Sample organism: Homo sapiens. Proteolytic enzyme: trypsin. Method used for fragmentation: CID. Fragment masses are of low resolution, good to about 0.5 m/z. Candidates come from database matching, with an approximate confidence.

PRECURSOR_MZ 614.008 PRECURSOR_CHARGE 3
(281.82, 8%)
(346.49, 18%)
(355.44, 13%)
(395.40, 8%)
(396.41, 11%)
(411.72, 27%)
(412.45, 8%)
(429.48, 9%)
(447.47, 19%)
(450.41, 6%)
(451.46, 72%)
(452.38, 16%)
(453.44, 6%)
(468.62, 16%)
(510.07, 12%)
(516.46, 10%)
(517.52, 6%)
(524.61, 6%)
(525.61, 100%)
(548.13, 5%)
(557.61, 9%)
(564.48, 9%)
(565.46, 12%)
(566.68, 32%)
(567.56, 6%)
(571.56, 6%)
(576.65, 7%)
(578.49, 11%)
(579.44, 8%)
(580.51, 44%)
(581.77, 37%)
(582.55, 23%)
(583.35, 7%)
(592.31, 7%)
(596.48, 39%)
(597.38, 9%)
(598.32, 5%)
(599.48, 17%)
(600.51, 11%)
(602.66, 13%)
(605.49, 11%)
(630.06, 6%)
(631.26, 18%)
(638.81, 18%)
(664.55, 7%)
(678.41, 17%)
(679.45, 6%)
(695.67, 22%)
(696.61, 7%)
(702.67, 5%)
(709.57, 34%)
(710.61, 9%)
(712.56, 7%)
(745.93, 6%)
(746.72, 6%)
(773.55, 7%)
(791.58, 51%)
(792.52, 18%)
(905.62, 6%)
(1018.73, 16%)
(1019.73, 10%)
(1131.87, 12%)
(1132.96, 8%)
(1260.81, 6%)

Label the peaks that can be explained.
355.44 = y3(2+), 396.41 = b7(2+), 451.46 = y1, 452.38 = y1 iso1, 468.62 = y5(2+), 510.07 = b9(2+), 516.46 = y6-18(2+), 525.61 = y6(2+), 557.61 = b10-18(2+), 565.46 = b5, 566.68 = b10(2+), 580.51 = y2, 581.77 = y7(2+), 631.26 = b11(2+), 638.81 = y8(2+), 678.41 = b6, 679.45 = b6 iso1, 695.67 = b12(2+), 702.67 = y9(2+), 709.57 = y3, 710.61 = y3 iso1, 773.55 = b7-18, 791.58 = b7, 792.52 = b7 iso1, 905.62 = b8, 1018.73 = b9, 1019.73 = b9 iso1, 1131.87 = b10, 1132.96 = b10 iso1, 1260.81 = b11

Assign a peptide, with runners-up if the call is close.
DSFSQLINLLEEK(+304.21)
Estimated confidence: very high

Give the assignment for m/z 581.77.
At m/z 581.77: y7(2+), corresponding to the last 7 residues (INLLEEK), charge 2+.

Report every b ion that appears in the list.
b5, b6, b7, b8, b9, b10, b11 and b12.

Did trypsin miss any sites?
No missed cleavages.

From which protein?
ADP-ribosylation factor-like protein 15 (ARL15, Q9NXU5), residues 185 to 197.